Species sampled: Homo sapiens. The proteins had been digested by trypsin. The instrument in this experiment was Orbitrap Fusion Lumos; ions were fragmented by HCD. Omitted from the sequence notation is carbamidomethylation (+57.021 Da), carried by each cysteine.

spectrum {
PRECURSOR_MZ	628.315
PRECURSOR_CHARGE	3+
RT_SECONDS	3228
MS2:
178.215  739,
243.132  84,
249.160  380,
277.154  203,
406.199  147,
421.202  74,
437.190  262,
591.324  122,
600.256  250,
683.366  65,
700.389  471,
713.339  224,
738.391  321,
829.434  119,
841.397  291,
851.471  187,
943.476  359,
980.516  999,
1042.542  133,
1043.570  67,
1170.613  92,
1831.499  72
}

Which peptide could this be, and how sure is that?
#1 HGNQYIQVNEPWK(+114.04)R (confident, 99%)

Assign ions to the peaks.
700.389,y4
829.434,y5 +E
943.476,y6 +N
1042.542,y7 +V
1170.613,y8 +Q
437.190,b4
600.256,b5 +Y
713.339,b6 +I
841.397,b7 +Q
421.202,b7^2+
683.366,y4-NH3
249.160,int YI-CO
277.154,int YI